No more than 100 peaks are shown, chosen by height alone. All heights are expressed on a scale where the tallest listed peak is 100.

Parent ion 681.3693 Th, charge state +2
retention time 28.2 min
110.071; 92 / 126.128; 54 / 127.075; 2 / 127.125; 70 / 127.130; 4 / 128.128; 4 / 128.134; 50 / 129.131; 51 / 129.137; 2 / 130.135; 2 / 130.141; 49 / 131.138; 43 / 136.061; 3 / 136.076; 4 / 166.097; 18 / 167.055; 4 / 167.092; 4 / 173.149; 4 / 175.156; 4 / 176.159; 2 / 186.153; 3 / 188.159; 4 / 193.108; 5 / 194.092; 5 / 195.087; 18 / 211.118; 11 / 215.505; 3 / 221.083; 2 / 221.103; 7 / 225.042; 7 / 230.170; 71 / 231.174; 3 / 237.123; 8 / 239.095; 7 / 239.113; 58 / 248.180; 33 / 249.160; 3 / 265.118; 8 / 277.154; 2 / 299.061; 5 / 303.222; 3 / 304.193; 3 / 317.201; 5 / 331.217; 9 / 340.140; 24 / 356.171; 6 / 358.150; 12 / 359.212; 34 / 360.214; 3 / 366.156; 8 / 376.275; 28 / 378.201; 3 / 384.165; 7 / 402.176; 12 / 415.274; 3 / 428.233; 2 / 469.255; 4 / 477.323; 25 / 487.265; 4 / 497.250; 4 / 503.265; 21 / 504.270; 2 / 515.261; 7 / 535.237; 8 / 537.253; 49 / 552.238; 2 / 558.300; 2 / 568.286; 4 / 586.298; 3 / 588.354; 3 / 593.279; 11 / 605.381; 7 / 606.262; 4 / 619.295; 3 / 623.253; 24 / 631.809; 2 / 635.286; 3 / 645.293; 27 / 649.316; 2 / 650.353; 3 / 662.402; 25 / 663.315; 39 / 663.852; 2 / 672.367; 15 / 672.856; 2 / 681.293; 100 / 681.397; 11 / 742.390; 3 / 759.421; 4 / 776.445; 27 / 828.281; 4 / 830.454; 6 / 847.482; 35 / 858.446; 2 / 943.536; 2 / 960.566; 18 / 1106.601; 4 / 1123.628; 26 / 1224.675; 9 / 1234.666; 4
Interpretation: HTYLANGQTK[TMT6plex]
Match confidence: near certain
Lower-ranked matches: none in contention
Modified residues: a TMT 6/10/11-plex tag on K10
Mass error: -4.5 ppm
From protein: Thioredoxin-interacting protein (TXNIP, Q9H3M7)
Taxon: Homo sapiens
Residues the ladder does not order: none
Matched peaks: 376.275: y1 | 477.323: y2 | 605.381: y3 | 662.402: y4 | 776.445: y5 | 847.482: y6 | 960.566: y7 | 1123.628: y8 | 1224.675: y9 | 239.113: b2 | 402.176: b3 | 515.261: b4 | 586.298: b5 | 588.354: y3-NH3 | 759.421: y5-NH3 | 830.454: y6-NH3 | 943.536: y7-NH3 | 1106.601: y8-NH3 | 221.103: b2-H2O | 384.165: b3-H2O | 497.250: b4-H2O | 568.286: b5-H2O | 211.118: a2 | 487.265: a4 | 558.300: a5 | 672.367: parent-H2O 2+ | 672.856: parent-NH3 2+ | 237.123: int. TY-CO | 249.160: int. YL-CO | 265.118: int. TY | 277.154: int. YL | 378.201: int. TYL | 110.071: immonium H | 136.076: immonium Y | 230.170: tag ion | 126.128: reporter | 127.125: reporter | 127.130: reporter | 128.128: reporter | 128.134: reporter | 129.131: reporter | 129.137: reporter | 130.135: reporter | 130.141: reporter | 131.138: reporter | 231.174: tag ion isotope

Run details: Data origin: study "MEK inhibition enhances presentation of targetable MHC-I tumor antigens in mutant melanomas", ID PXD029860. The sample was obtained from Homo sapiens. Conditions of this sample: strain: IPC-298; material: melanoma cells. The proteins were cleaved with trypsin. Setup: Orbitrap Exploris 480, HCD.